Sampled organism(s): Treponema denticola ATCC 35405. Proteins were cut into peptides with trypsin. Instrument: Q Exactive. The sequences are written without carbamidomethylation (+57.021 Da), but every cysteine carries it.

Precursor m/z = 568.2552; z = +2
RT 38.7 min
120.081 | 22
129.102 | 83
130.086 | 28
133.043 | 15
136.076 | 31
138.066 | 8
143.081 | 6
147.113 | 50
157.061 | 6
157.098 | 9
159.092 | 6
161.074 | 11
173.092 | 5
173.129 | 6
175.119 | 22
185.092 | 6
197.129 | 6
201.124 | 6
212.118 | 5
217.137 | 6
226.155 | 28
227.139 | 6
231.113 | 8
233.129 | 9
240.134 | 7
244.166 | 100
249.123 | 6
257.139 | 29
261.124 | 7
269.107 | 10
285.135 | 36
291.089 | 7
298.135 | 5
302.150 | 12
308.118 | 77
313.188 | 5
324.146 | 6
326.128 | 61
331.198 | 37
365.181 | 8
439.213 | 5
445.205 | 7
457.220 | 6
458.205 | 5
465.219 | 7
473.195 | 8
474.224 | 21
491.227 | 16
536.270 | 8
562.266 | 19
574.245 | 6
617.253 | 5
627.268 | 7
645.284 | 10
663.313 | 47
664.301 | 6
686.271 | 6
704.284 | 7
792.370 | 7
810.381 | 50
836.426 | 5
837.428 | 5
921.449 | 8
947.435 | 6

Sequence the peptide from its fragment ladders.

The precursor ion at m/z 568.2552 carries charge 2+, so its neutral mass is 1134.496 Da.

y ladder as read from the C-terminus, with water plus a proton (19.018) as the base:
y1 147.113: +128.095 = K
y2 244.166: +97.053 = P
y3 331.198: +87.032 = S
y4 491.227: +160.029 = C(+57.02)
y5 562.266: +71.039 = A
y6 663.313: +101.047 = T
y7 810.381: +147.068 = F
y8 947.435: +137.054 = H
Intact peptide (MH+) less the final y ion: 188.07 = a mass that would fit G + M, or S + T

b series (read from the N-terminus; start 1.007, a proton):
b? 326.128: +325.121 = residues left unassigned
b? 473.195: +147.067 = F
b? 574.245: +101.050 = T
b? 645.284: +71.039 = A

Partial sequence: [188.07 Da]HFTACSPK.

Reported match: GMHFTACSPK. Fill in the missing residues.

- GM: calculated 188.062, observed 188.07
Its calculated mass is 1134.495 Da, and the precursor gives 1134.496.

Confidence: very strong, 99%
Fragment matches: y1 at 147.113, y2 at 244.166, y3 at 331.198, y4 at 491.227, y5 at 562.266, y6 at 663.313, y7 at 810.381, y8 at 947.435, y8^2 at 474.224, b3 at 326.128, b4 at 473.195, b5 at 574.245, b6 at 645.284, y1-18 at 129.102, y1-17 at 130.086, y2-18 at 226.155, y2-17 at 227.139, y3-18 at 313.188, y7-18 at 792.370, y8-18^2 at 465.219, b3-18 at 308.118, b6-18 at 627.268, a2 at 161.074, a3 at 298.135, a4 at 445.205, internal SP-28 at 157.098, internal TA at 173.092, internal SP at 185.092, internal FT-18 at 231.113, internal FT at 249.123, internal HF-28 at 257.139, internal MH at 269.107, internal HF at 285.135, internal HFTA at 457.220, immonium F at 120.081, immonium C(cam) at 133.043